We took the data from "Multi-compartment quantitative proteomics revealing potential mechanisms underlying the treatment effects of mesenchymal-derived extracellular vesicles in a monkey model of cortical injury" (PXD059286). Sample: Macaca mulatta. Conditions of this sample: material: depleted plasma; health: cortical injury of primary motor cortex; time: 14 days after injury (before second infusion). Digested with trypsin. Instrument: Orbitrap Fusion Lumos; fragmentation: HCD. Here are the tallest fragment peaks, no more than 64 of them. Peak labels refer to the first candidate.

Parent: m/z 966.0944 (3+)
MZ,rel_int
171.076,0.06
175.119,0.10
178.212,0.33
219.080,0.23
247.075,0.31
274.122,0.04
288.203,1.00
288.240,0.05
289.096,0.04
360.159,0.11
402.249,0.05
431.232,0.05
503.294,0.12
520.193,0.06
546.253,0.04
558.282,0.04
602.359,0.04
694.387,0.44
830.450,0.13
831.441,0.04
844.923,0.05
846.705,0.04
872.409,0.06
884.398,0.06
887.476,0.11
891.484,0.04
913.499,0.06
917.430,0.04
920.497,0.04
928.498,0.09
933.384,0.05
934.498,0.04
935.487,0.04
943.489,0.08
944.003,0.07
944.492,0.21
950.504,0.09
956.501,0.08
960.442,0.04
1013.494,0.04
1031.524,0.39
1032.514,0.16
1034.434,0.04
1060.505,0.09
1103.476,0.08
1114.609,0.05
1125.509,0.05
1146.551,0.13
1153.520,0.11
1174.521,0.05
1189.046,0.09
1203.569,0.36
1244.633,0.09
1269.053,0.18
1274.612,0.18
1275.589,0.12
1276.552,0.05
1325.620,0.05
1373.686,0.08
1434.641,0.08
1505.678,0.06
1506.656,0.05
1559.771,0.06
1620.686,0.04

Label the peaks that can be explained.
175.119: y1+; 402.249: y3+; 503.294: y4+; 602.359: y5+; 830.450: y7+; 887.476: y8+; 944.492: y9+; 1031.524: y10+; 1146.551: y11+; 1203.569: y12+; 1274.612: y13+; 1434.641: y14+; 1505.678: y15+; 1620.686: y16+; 1060.505: y21++; 1153.520: y23++; 1189.046: y24++; 1269.053: y25++; 1325.620: y26++; 247.075: b2+; 360.159: b3+; 520.193: b4+; 1034.434: b9+; 1276.552: b12+; 933.384: b18++; 219.080: a2+; 274.122: int IC(cam); 289.096: int C(cam)AG

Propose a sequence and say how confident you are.
1. DMIC(cam)AGEKEGGKDAC(cam)AGDSGGPMVTLNR, firm